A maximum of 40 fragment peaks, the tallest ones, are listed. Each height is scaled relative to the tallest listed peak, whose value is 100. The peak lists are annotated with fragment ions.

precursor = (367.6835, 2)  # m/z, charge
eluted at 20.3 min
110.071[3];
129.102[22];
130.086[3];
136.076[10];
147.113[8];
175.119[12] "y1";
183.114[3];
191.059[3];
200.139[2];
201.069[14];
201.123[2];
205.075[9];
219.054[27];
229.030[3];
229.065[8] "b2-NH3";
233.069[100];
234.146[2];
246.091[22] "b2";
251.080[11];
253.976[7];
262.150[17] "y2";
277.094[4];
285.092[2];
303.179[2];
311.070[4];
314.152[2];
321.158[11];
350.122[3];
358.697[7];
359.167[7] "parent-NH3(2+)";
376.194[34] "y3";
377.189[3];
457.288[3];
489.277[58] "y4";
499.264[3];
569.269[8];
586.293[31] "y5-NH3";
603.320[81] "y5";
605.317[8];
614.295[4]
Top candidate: MNINSR (prob. 0.99)
Theoretical neutral mass: 733.3541 Da | Precursor mass error: -2.3 ppm | Intensity explained: 48% | Bonds covered: 5 of 5 | Species: Homo sapiens

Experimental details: This one is from Homo sapiens. Protein digestion was performed with trypsin. Method used for fragmentation: HCD.